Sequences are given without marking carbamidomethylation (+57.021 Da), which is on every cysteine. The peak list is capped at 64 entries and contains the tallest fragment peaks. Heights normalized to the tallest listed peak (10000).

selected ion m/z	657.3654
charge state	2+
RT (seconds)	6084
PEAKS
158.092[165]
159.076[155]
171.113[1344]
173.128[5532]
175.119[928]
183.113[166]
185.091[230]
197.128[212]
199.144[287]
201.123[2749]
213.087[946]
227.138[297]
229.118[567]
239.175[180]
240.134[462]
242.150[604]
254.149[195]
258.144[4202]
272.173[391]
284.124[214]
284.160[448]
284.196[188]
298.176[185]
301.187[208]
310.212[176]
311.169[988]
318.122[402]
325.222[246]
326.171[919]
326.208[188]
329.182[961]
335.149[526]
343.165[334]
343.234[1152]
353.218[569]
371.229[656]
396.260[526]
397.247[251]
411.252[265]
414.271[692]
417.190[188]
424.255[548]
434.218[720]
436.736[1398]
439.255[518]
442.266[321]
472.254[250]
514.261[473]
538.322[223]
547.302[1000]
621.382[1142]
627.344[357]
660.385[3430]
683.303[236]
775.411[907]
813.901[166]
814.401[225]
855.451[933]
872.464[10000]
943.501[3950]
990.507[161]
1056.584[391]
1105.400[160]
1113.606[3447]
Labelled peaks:
175.119: y1
335.149: y2
434.218: y3
547.302: y4
660.385: y5
775.411: y6
872.464: y7
436.736: y7^2
943.501: y8
472.254: y8^2
1056.584: y9
1113.606: y10
201.123: b2
258.144: b3
371.229: b4
442.266: b5
158.092: y1-NH3
318.122: y2-NH3
417.190: y3-NH3
183.113: b2-H2O
240.134: b3-H2O
353.218: b4-H2O
424.255: b5-H2O
173.128: a2
343.234: a4
414.271: a5
171.113: int(IG)
185.091: int(PD-CO)
213.087: int(PD)
229.118: int(DI)
242.150: int(GLA)
284.124: int(APD)
284.196: int(IGL)
326.171: int(PDI)
439.255: int(PDIL)
538.322: int(PDILV)
Putative peptide: SIGLAPDILVCR
Assignment confidence: 65%
Alternatives: SIGIAPDILVCR, 35%
Mass alone cannot separate the I and L versions.

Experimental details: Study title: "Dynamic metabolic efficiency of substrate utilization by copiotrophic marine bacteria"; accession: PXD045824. Species in the dataset: Alteromonas macleodii and Ruegeria pomeroyi DSS-3. Sample conditions: strain: DSS-3; material: cells; medium: acetate. Protease: trypsin. Instrument used: Orbitrap Fusion.